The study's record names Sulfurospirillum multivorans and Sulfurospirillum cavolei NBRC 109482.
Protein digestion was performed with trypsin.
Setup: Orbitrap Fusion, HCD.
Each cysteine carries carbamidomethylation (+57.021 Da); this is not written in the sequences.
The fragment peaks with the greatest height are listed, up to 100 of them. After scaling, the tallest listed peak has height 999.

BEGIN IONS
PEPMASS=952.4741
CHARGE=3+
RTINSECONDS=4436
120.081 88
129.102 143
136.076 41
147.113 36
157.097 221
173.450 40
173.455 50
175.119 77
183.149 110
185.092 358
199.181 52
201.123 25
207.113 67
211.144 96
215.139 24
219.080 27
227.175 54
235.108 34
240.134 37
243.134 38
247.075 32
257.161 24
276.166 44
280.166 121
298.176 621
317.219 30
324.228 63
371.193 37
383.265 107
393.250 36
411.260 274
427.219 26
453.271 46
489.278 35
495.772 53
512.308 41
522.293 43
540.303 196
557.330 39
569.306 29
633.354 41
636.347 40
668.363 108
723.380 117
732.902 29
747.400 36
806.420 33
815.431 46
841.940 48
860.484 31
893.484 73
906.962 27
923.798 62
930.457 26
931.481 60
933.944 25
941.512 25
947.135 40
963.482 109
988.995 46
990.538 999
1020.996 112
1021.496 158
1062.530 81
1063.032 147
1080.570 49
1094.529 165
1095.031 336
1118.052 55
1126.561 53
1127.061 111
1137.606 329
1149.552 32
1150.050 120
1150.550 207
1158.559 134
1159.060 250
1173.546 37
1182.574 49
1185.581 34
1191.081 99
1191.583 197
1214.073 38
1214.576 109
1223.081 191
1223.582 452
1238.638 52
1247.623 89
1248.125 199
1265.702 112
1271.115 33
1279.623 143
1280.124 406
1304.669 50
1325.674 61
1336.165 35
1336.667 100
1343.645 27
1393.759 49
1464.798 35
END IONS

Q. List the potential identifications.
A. SPILEQFDNEAM[+15.9949]AQKFPGLSFNVTR (prob. 99%)

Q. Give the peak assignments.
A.
120.081	immonium F
157.097	a(2)
175.119	y(1)
183.149	int PI-CO
185.092	b(2)
199.181	int IL-CO
201.123	int LS
207.113	int SF-CO
211.144	int PI
215.139	int LE-CO
219.080	int AM[+15.9949]
227.175	int IL
235.108	int SF
243.134	int LE
257.161	int QK
276.166	y(2)
280.166	b(3)-H2O
298.176	b(3)
324.228	int PIL
371.193	int LEQ
383.265	a(4)
393.250	b(4)-H2O
411.260	b(4)
453.271	int PILE
489.278	y(4)
495.772	y(9)++
512.308	a(5)
522.293	b(5)-H2O
540.303	b(5)
569.306	y(10)++
633.354	y(11)++
636.347	y(5)
668.363	b(6)
723.380	y(6)
732.902	y(13)++
806.420	y(14)++
815.431	b(7)
841.940	y(15)++
893.484	y(8)
930.457	b(8)
931.481	y(17)-CH4SO++
963.482	y(17)++
988.995	y(18)-CH4SO++
990.538	y(9)
1020.996	y(18)++
1021.496	y(18)++ isotope
1062.530	y(19)-CH4SO++
1063.032	y(19)-CH4SO++ isotope
1094.529	y(19)++
1095.031	y(19)++ isotope
1126.561	y(20)-CH4SO++
1127.061	y(20)-CH4SO++ isotope
1137.606	y(10)
1149.552	y(20)-H2O++
1150.050	y(20)-NH3++
1150.550	y(20)-NH3++ isotope
1158.559	y(20)++
1159.060	y(20)++ isotope
1173.546	b(10)
1191.081	y(21)-CH4SO++
1191.583	y(21)-CH4SO++ isotope
1214.073	y(21)-H2O++
1214.576	y(21)-NH3++
1223.081	y(21)++
1223.582	y(21)++ isotope
1247.623	y(22)-CH4SO++
1248.125	y(22)-CH4SO++ isotope
1265.702	y(11)
1271.115	y(22)-NH3++
1279.623	y(22)++
1280.124	y(22)++ isotope
1336.165	y(23)++
1336.667	y(23)++ isotope
1393.759	y(12)
1464.798	y(13)

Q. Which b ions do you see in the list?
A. b2, b3, b4, b5, b6, b7, b8 and b10.